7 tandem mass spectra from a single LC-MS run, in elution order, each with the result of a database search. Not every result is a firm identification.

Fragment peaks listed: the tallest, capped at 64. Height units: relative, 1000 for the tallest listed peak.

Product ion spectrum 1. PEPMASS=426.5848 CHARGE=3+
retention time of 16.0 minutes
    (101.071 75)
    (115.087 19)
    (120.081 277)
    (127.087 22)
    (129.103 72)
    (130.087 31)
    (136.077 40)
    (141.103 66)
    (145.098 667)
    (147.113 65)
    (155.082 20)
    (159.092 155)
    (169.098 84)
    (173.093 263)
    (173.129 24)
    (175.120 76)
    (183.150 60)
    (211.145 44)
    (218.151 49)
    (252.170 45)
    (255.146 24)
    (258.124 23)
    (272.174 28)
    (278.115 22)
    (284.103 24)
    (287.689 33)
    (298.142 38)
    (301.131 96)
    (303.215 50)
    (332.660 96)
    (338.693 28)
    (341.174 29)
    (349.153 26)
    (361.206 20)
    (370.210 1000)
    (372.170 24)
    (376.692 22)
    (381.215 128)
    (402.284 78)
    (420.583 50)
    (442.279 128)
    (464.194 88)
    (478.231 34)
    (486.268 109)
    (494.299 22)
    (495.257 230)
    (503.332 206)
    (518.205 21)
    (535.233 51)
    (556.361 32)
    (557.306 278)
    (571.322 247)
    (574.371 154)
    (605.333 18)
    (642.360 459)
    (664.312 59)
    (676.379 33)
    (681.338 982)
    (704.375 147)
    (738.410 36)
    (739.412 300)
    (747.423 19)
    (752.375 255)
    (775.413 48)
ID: TRLDAFATVKR [very high, 99%]
Monoisotopic mass: 1276.7252 Da
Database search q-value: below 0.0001
Assigned peaks:
    (101.071 75) ?
    (115.087 19) ?
    (120.081 277) imm. F
    (127.087 22) ?
    (129.103 72) ?
    (130.087 31) ?
    (136.077 40) ?
    (141.103 66) ?
    (145.098 667) ?
    (147.113 65) ?
    (155.082 20) ?
    (159.092 155) ?
    (169.098 84) ?
    (173.093 263) ?
    (173.129 24) ?
    (175.120 76) y1
    (183.150 60) ?
    (211.145 44) ?
    (218.151 49) ?
    (252.170 45) y4++
    (255.146 24) ?
    (258.124 23) ?
    (272.174 28) ?
    (278.115 22) ?
    (284.103 24) ?
    (287.689 33) y5++
    (298.142 38) ?
    (301.131 96) ?
    (303.215 50) y2
    (332.660 96) ?
    (338.693 28) ?
    (341.174 29) ?
    (349.153 26) ?
    (361.206 20) ?
    (370.210 1000) ?
    (372.170 24) ?
    (376.692 22) ?
    (381.215 128) ?
    (402.284 78) y3
    (420.583 50) parent-H2O+++
    (442.279 128) ?
    (464.194 88) ?
    (478.231 34) ?
    (486.268 109) b4
    (494.299 22) ?
    (495.257 230) ?
    (503.332 206) y4
    (518.205 21) ?
    (535.233 51) ?
    (556.361 32) y5-H2O
    (557.306 278) b5
    (571.322 247) ?
    (574.371 154) y5
    (605.333 18) ?
    (642.360 459) ?
    (664.312 59) ?
    (676.379 33) a6
    (681.338 982) ?
    (704.375 147) b6
    (738.410 36) ?
    (739.412 300) ?
    (747.423 19) a7
    (752.375 255) ?
    (775.413 48) b7
Probably co-isolated: TAWNYAK [z=2] - y1 = 147.113, b2 = 173.093, y2 = 218.151, y3 = 381.215, y4 = 495.257, y5 = 681.338, y6 = 752.375

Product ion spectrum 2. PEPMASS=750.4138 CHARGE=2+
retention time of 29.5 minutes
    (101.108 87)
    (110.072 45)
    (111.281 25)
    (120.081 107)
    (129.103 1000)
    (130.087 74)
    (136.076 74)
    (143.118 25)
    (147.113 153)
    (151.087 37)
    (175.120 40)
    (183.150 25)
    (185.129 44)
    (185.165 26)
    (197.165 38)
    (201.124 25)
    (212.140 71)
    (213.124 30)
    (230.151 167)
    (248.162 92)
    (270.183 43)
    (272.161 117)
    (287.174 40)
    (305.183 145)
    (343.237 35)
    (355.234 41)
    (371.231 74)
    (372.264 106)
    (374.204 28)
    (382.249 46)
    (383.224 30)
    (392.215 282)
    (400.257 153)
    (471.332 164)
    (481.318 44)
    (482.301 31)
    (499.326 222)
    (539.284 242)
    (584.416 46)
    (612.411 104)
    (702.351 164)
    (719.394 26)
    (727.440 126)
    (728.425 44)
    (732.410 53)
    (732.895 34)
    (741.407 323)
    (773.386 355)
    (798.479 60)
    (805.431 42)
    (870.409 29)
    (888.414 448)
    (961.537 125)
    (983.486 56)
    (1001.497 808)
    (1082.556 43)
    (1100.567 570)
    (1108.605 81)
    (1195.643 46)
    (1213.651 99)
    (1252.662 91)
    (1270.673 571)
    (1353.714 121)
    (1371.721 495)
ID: KTGLVLDAYFSGTK [very high, 99%]
Monoisotopic mass: 1498.8031 Da
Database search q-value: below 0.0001
Assigned peaks:
    (101.108 87) a1
    (110.072 45) ?
    (111.281 25) ?
    (120.081 107) imm. F
    (129.103 1000) y1-H2O
    (130.087 74) y1-NH3
    (136.076 74) imm. Y
    (143.118 25) ?
    (147.113 153) y1
    (151.087 37) ?
    (175.120 40) ?
    (183.150 25) ?
    (185.129 44) ?
    (185.165 26) ?
    (197.165 38) ?
    (201.124 25) ?
    (212.140 71) b2-H2O
    (213.124 30) b2-NH3
    (230.151 167) b2
    (248.162 92) y2
    (270.183 43) internal GLV
    (272.161 117) internal TGL
    (287.174 40) b3
    (305.183 145) y3
    (343.237 35) ?
    (355.234 41) ?
    (371.231 74) internal TGLV
    (372.264 106) a4
    (374.204 28) y4-H2O
    (382.249 46) b4-H2O
    (383.224 30) ?
    (392.215 282) y4
    (400.257 153) b4
    (471.332 164) a5
    (481.318 44) b5-H2O
    (482.301 31) b5-NH3
    (499.326 222) b5
    (539.284 242) y5
    (584.416 46) a6
    (612.411 104) b6
    (702.351 164) y6
    (719.394 26) ?
    (727.440 126) b7
    (728.425 44) ?
    (732.410 53) ?
    (732.895 34) ?
    (741.407 323) parent-H2O++
    (773.386 355) y7
    (798.479 60) b8
    (805.431 42) ?
    (870.409 29) y8-H2O
    (888.414 448) y8
    (961.537 125) b9
    (983.486 56) y9-H2O
    (1001.497 808) y9
    (1082.556 43) y10-H2O
    (1100.567 570) y10
    (1108.605 81) b10
    (1195.643 46) b11
    (1213.651 99) y11
    (1252.662 91) b12
    (1270.673 571) y12
    (1353.714 121) b13
    (1371.721 495) y13

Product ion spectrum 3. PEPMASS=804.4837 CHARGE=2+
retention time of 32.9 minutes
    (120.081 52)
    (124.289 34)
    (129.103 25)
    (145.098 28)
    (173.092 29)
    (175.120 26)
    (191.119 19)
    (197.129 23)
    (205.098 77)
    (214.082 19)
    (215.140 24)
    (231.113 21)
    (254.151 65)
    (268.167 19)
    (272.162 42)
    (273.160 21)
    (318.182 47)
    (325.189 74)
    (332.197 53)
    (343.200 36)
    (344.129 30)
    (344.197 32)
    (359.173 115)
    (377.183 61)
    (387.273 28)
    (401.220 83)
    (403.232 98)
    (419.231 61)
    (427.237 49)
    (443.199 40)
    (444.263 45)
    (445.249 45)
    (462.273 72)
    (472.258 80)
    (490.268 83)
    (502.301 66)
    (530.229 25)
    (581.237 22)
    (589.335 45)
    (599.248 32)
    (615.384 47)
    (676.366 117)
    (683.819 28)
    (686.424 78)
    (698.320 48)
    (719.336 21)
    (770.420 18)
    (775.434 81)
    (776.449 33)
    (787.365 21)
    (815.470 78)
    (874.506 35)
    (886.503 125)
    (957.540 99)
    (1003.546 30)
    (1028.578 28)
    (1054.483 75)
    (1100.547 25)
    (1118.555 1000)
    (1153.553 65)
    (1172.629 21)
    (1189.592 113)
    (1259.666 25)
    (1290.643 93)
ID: LSQLGLLLGSTAHGIK [low, 60%]
Assigned peaks:
    (120.081 52) ?
    (124.289 34) ?
    (129.103 25) y1-H2O
    (145.098 28) ?
    (173.092 29) ?
    (175.120 26) ?
    (191.119 19) ?
    (197.129 23) ?
    (205.098 77) ?
    (214.082 19) ?
    (215.140 24) ?
    (231.113 21) ?
    (254.151 65) ?
    (268.167 19) ?
    (272.162 42) ?
    (273.160 21) ?
    (318.182 47) ?
    (325.189 74) ?
    (332.197 53) ?
    (343.200 36) ?
    (344.129 30) ?
    (344.197 32) ?
    (359.173 115) ?
    (377.183 61) ?
    (387.273 28) ?
    (401.220 83) ?
    (403.232 98) ?
    (419.231 61) ?
    (427.237 49) ?
    (443.199 40) ?
    (444.263 45) ?
    (445.249 45) ?
    (462.273 72) ?
    (472.258 80) ?
    (490.268 83) ?
    (502.301 66) ?
    (530.229 25) ?
    (581.237 22) ?
    (589.335 45) ?
    (599.248 32) ?
    (615.384 47) ?
    (676.366 117) ?
    (683.819 28) ?
    (686.424 78) ?
    (698.320 48) ?
    (719.336 21) ?
    (770.420 18) y8
    (775.434 81) ?
    (776.449 33) ?
    (787.365 21) ?
    (815.470 78) ?
    (874.506 35) ?
    (886.503 125) ?
    (957.540 99) ?
    (1003.546 30) ?
    (1028.578 28) ?
    (1054.483 75) ?
    (1100.547 25) ?
    (1118.555 1000) ?
    (1153.553 65) ?
    (1172.629 21) ?
    (1189.592 113) ?
    (1259.666 25) ?
    (1290.643 93) ?
Probably co-isolated: SGTATALHEDAVSGSAAAEALDLVR [z=3] - y1 = 175.120, y3 = 387.273, y4 = 502.301, y5 = 615.384, y6 = 686.424, y8 = 886.503, y9 = 957.540, y10 = 1028.578, b11 = 1054.483, b12 = 1153.553, y12 = 1172.629, y13 = 1259.666

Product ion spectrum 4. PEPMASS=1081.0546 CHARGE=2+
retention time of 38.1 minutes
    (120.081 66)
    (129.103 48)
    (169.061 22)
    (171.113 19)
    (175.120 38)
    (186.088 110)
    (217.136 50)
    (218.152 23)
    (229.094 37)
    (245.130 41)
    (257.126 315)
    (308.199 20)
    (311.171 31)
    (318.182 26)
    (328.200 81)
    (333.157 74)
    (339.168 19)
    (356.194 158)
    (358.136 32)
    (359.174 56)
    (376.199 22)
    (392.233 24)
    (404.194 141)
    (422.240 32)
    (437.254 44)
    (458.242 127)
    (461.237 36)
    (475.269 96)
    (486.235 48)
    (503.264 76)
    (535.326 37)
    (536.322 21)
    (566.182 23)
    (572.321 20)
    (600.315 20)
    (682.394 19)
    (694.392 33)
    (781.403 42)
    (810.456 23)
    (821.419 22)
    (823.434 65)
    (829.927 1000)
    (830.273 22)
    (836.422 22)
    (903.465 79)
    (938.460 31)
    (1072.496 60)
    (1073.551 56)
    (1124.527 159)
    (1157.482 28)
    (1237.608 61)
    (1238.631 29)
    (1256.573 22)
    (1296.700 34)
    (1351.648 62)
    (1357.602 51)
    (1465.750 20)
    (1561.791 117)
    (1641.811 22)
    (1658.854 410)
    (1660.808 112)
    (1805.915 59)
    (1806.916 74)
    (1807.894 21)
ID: GQAVFPPLNIGEDESAVYVR [very high, 99%]
Monoisotopic mass: 2160.0851 Da
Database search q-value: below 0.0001
Assigned peaks:
    (120.081 66) imm. F
    (129.103 48) ?
    (169.061 22) b2-NH3
    (171.113 19) internal AV
    (175.120 38) y1
    (186.088 110) b2
    (217.136 50) internal FP-CO
    (218.152 23) ?
    (229.094 37) ?
    (245.130 41) internal FP
    (257.126 315) b3
    (308.199 20) internal PPL
    (311.171 31) ?
    (318.182 26) internal AVF
    (328.200 81) a4
    (333.157 74) ?
    (339.168 19) b4-NH3
    (356.194 158) b4
    (358.136 32) ?
    (359.174 56) ?
    (376.199 22) ?
    (392.233 24) ?
    (404.194 141) ?
    (422.240 32) internal PPLN
    (437.254 44) y3
    (458.242 127) ?
    (461.237 36) ?
    (475.269 96) a5
    (486.235 48) b5-NH3
    (503.264 76) b5
    (535.326 37) internal PPLNI
    (536.322 21) y4
    (566.182 23) ?
    (572.321 20) a6
    (600.315 20) b6
    (682.394 19) ?
    (694.392 33) y6
    (781.403 42) y14++
    (810.456 23) b8
    (821.419 22) y15-NH3++
    (823.434 65) y7
    (829.927 1000) y15++
    (830.273 22) ?
    (836.422 22) ?
    (903.465 79) y16++
    (938.460 31) y8
    (1072.496 60) ?
    (1073.551 56) ?
    (1124.527 159) y10
    (1157.482 28) ?
    (1237.608 61) y11
    (1238.631 29) ?
    (1256.573 22) ?
    (1296.700 34) ?
    (1351.648 62) y12
    (1357.602 51) ?
    (1465.750 20) ?
    (1561.791 117) y14
    (1641.811 22) y15-NH3
    (1658.854 410) y15
    (1660.808 112) ?
    (1805.915 59) y16
    (1806.916 74) y16 M+1
    (1807.894 21) ?

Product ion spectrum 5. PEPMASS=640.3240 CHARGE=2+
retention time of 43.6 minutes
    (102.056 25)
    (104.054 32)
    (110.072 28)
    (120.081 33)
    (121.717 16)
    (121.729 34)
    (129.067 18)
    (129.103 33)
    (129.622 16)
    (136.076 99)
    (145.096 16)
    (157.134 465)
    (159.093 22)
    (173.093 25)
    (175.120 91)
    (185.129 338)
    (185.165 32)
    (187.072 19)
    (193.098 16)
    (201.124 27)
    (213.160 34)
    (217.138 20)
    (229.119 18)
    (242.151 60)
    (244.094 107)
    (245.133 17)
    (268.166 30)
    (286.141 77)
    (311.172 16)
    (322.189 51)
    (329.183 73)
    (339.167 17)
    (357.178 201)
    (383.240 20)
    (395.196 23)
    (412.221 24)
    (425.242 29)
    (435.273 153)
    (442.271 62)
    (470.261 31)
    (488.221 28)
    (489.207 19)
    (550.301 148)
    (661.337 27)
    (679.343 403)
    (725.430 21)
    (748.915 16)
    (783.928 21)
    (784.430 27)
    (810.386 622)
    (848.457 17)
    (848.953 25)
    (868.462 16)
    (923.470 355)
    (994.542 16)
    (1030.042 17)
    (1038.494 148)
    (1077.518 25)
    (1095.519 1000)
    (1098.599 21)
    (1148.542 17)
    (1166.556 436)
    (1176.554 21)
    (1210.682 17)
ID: LAGDLMEDLFR [very high, 99%]
Monoisotopic mass: 1278.6278 Da
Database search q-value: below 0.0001
Assigned peaks:
    (102.056 25) imm. E
    (104.054 32) imm. M
    (110.072 28) ?
    (120.081 33) imm. F
    (121.717 16) ?
    (121.729 34) ?
    (129.067 18) internal AG
    (129.103 33) ?
    (129.622 16) ?
    (136.076 99) ?
    (145.096 16) ?
    (157.134 465) a2
    (159.093 22) ?
    (173.093 25) ?
    (175.120 91) y1
    (185.129 338) b2
    (185.165 32) ?
    (187.072 19) ?
    (193.098 16) ?
    (201.124 27) internal DL-CO
    (213.160 34) ?
    (217.138 20) internal LM-CO
    (229.119 18) internal DL
    (242.151 60) b3
    (244.094 107) internal AGD
    (245.133 17) internal LM
    (268.166 30) ?
    (286.141 77) internal GDL
    (311.172 16) ?
    (322.189 51) y2
    (329.183 73) a4
    (339.167 17) b4-H2O
    (357.178 201) b4
    (383.240 20) ?
    (395.196 23) ?
    (412.221 24) ?
    (425.242 29) ?
    (435.273 153) y3
    (442.271 62) a5
    (470.261 31) b5
    (488.221 28) ?
    (489.207 19) internal DLME
    (550.301 148) y4
    (661.337 27) y5-H2O
    (679.343 403) y5
    (725.430 21) ?
    (748.915 16) ?
    (783.928 21) ?
    (784.430 27) ?
    (810.386 622) y6
    (848.457 17) ?
    (848.953 25) ?
    (868.462 16) ?
    (923.470 355) y7
    (994.542 16) ?
    (1030.042 17) ?
    (1038.494 148) y8
    (1077.518 25) y9-H2O
    (1095.519 1000) y9
    (1098.599 21) ?
    (1148.542 17) y10-H2O
    (1166.556 436) y10
    (1176.554 21) ?
    (1210.682 17) ?

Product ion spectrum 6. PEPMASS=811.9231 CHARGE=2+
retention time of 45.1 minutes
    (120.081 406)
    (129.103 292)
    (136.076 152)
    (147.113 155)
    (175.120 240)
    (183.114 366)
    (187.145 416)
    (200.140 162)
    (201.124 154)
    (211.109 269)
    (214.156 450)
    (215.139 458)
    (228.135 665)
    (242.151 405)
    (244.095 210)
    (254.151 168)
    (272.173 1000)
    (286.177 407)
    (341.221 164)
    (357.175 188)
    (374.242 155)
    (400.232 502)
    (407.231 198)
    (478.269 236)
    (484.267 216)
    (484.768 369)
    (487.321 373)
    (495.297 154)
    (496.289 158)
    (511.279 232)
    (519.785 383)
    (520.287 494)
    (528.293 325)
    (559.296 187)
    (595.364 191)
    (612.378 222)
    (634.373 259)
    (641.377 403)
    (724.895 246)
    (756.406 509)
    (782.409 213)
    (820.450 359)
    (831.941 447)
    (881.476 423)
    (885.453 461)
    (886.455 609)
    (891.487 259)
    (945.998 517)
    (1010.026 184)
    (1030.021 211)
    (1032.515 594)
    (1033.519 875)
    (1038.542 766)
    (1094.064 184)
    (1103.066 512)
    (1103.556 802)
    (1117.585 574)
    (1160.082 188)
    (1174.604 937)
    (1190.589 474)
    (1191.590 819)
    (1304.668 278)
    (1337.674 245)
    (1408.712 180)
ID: TLAYGPEAWFGAALR [very high, 99%]
Monoisotopic mass: 1621.8253 Da
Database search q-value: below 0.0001
Assigned peaks:
    (120.081 406) imm. F
    (129.103 292) ?
    (136.076 152) imm. Y
    (147.113 155) ?
    (175.120 240) y1
    (183.114 366) ?
    (187.145 416) a2
    (200.140 162) ?
    (201.124 154) ?
    (211.109 269) ?
    (214.156 450) ?
    (215.139 458) b2
    (228.135 665) ?
    (242.151 405) ?
    (244.095 210) ?
    (254.151 168) ?
    (272.173 1000) ?
    (286.177 407) b3
    (341.221 164) ?
    (357.175 188) ?
    (374.242 155) ?
    (400.232 502) ?
    (407.231 198) ?
    (478.269 236) ?
    (484.267 216) ?
    (484.768 369) ?
    (487.321 373) ?
    (495.297 154) ?
    (496.289 158) ?
    (511.279 232) ?
    (519.785 383) ?
    (520.287 494) ?
    (528.293 325) ?
    (559.296 187) y10++
    (595.364 191) ?
    (612.378 222) ?
    (634.373 259) y6
    (641.377 403) ?
    (724.895 246) ?
    (756.406 509) ?
    (782.409 213) ?
    (820.450 359) y7
    (831.941 447) ?
    (881.476 423) ?
    (885.453 461) ?
    (886.455 609) ?
    (891.487 259) y8
    (945.998 517) ?
    (1010.026 184) ?
    (1030.021 211) ?
    (1032.515 594) ?
    (1033.519 875) ?
    (1038.542 766) ?
    (1094.064 184) ?
    (1103.066 512) ?
    (1103.556 802) ?
    (1117.585 574) y10
    (1160.082 188) ?
    (1174.604 937) y11
    (1190.589 474) ?
    (1191.590 819) ?
    (1304.668 278) ?
    (1337.674 245) y12
    (1408.712 180) y13
Probably co-isolated: QIVTAVGSGATAALSAFEDLQQPR [z=3] - b2 = 242.151, y2 = 272.173, b3 = 341.221, y3 = 400.232, y4 = 528.293, b6 = 612.378, y5 = 641.377, y6 = 756.406, y7 = 885.453, y8 = 1032.515, y9 = 1103.556, y10 = 1190.589

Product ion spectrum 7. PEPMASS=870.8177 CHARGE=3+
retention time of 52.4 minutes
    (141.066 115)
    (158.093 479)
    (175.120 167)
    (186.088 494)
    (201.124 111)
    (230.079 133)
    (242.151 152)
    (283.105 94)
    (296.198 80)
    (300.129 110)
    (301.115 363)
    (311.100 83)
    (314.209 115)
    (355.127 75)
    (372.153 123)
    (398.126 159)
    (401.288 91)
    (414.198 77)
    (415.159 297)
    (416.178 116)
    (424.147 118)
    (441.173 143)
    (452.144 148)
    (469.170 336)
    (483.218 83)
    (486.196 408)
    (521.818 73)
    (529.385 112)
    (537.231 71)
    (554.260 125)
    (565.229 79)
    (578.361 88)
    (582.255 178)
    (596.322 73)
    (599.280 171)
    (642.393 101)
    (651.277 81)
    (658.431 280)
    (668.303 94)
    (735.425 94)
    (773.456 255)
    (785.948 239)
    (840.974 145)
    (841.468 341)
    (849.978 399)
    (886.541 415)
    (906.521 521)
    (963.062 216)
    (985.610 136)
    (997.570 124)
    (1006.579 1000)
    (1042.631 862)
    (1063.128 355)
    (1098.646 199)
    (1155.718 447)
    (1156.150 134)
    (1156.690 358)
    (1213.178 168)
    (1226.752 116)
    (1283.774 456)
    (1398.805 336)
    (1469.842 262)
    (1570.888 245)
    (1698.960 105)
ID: NANDAISLIQTADGALGVIDEKLIR [very high, 99%]
Monoisotopic mass: 2609.4024 Da
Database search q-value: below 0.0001
Assigned peaks:
    (141.066 115) ?
    (158.093 479) a2
    (175.120 167) y1
    (186.088 494) b2
    (201.124 111) internal IS
    (230.079 133) internal ND
    (242.151 152) internal IQ
    (283.105 94) b3-NH3
    (296.198 80) internal ISL-H2O
    (300.129 110) b3
    (301.115 363) internal AND
    (311.100 83) ?
    (314.209 115) internal ISL
    (355.127 75) ?
    (372.153 123) internal ANDA
    (398.126 159) ?
    (401.288 91) y3
    (414.198 77) internal NDAI
    (415.159 297) b4
    (416.178 116) internal QTAD
    (424.147 118) ?
    (441.173 143) ?
    (452.144 148) ?
    (469.170 336) b5-NH3
    (483.218 83) ?
    (486.196 408) b5
    (521.818 73) y9++
    (529.385 112) y4
    (537.231 71) ?
    (554.260 125) ?
    (565.229 79) ?
    (578.361 88) y10++
    (582.255 178) b6-NH3
    (596.322 73) ?
    (599.280 171) b6
    (642.393 101) y12++
    (651.277 81) ?
    (658.431 280) y5
    (668.303 94) b7-H2O
    (735.425 94) y14++
    (773.456 255) y6
    (785.948 239) y15++
    (840.974 145) y16-H2O++
    (841.468 341) y16-NH3++
    (849.978 399) y16++
    (886.541 415) y7
    (906.521 521) y17++
    (963.062 216) y18++
    (985.610 136) y8
    (997.570 124) y19-H2O++
    (1006.579 1000) y19++
    (1042.631 862) y9
    (1063.128 355) y20++
    (1098.646 199) y21++
    (1155.718 447) y10
    (1156.150 134) y22++
    (1156.690 358) ?
    (1213.178 168) y23++
    (1226.752 116) y11
    (1283.774 456) y12
    (1398.805 336) y13
    (1469.842 262) y14
    (1570.888 245) y15
    (1698.960 105) y16

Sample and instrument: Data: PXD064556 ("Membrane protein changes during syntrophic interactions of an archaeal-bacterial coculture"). The study covers Nitratidesulfovibrio vulgaris str. Hildenborough and Methanococcus maripaludis S2. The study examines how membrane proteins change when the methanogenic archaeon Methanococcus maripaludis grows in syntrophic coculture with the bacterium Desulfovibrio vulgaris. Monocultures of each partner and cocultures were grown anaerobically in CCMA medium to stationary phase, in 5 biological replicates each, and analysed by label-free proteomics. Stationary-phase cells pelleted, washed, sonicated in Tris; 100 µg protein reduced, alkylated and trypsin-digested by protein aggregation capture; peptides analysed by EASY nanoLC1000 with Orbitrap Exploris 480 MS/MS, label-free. Sample details: material: whole cells; medium: CCMA medium, anaerobic, 37 °C; time: stationary phase. Protease: trypsin. Spectra were acquired by HCD fragmentation; the instrument was Orbitrap Exploris 480.